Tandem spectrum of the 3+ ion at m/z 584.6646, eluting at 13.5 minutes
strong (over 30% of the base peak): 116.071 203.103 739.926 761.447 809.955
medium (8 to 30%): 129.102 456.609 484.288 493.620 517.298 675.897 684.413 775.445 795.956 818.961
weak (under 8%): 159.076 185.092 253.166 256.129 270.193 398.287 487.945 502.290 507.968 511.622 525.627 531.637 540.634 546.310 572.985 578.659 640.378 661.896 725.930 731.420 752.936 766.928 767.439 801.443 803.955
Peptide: LRKPEKERIEAQASP (prob. 99%)
Modifications: none
Elemental formula: C75H130N24O24
Theoretical neutral mass: 1750.9690 Da
Share of listed intensity explained: 61%
Backbone bonds with an ion: 7 of 14
Precursor neutral mass: 1750.972 Da
Residues whose order the peaks leave open: L1-R2, P4-E10
Labelled peaks: 116.071: y1, 203.103: y2, 270.193: b2, 398.287: b3, 640.378: b10^2, 675.897: b11^2, 739.926: b12^2, 775.445: b13^2, 818.961: b14^2, 185.092: y2-H2O, 256.129: y3-H2O, 253.166: b2-NH3, 731.420: b12-NH3^2, 766.928: b13-NH3^2, 809.955: b14-H2O^2, 578.659: parent-H2O^3, 159.076: internal AS

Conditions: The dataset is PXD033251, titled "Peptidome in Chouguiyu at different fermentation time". The sample material stems from Siniperca chuatsi. The study profiles the peptidome of Chouguiyu, a traditional fermented mandarin fish, after 0, 4 and 8 days of fermentation, with three samples per time point. It aims to identify ACE inhibitory peptides, their precursor proteins, and the microbes whose proteases may form them. Sample conditions: material: fermented fish (Chouguiyu); treatment: spontaneous fermentation; time: 8 days fermentation; extract: peptide extract (0.01 M HCl, ethanol deproteinised). Keep in mind that nobody digested this sample with a protease before measuring it. Fragmentation was carried out by HCD, with Q Exactive HF as the instrument.